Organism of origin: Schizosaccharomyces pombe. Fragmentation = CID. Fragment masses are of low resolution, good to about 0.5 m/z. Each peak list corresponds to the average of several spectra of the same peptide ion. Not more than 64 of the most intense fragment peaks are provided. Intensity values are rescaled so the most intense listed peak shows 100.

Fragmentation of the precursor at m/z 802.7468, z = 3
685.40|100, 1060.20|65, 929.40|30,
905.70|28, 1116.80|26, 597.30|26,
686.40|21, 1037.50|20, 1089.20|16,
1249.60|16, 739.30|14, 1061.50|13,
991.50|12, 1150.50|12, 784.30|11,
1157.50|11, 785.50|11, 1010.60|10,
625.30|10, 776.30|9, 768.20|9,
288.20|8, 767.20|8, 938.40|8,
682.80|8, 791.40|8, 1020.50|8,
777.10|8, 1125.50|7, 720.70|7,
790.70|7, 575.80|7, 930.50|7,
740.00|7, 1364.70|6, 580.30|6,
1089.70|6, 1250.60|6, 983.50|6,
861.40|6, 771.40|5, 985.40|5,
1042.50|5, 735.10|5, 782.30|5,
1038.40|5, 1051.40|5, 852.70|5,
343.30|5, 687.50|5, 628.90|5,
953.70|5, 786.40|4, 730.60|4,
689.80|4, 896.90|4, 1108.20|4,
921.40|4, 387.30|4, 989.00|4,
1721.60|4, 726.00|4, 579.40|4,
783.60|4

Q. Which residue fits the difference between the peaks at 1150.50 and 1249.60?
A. Spacing 99.10 -> valine (V), residue mass 99.07.

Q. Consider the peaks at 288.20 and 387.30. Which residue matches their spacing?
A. The gap is 99.10, which matches valine (V), residue mass 99.07.

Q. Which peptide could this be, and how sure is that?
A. DNPNGVNQVVIVDLEDPSNVLR
Chance of being right: 0.99

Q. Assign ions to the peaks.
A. y6 at 685.40; b20²⁺ at 1060.20; y8 at 929.40; y16²⁺ at 905.70; b21²⁺ at 1116.80; b6 at 597.30; y6+i at 686.40; b10 at 1037.50; y20²⁺ at 1089.20; b12 at 1249.60; b14²⁺ at 739.30; b11 at 1150.50; y14²⁺ at 784.30; y10 at 1157.50; b19²⁺ at 1010.60; b12²⁺ at 625.30; y2 at 288.20; b9 at 938.40; b13²⁺ at 682.80; b10-NH3 at 1020.50; b11²⁺ at 575.80; y8+i at 930.50; b13 at 1364.70; b6-NH3 at 580.30; b12+i at 1250.60; y18²⁺ at 983.50; b16²⁺ at 861.40; y9 at 1042.50; y13²⁺ at 735.10; y7-H2O at 782.30; b10+i at 1038.40; y6²⁺ at 343.30; y11²⁺ at 628.90; b9-NH3 at 921.40; y3 at 387.30; y13-H2O²⁺ at 726.00

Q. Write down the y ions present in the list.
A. y2, y3, y6, y8, y9, y10, y11, y13, y14, y16, y18 and y20.

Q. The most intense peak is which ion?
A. The ion at m/z 685.40 is y6, corresponding to the last 6 residues (PSNVLR), charge 1+.

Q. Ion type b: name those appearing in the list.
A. b6, b9, b10, b11, b12, b13, b14, b16, b19, b20 and b21.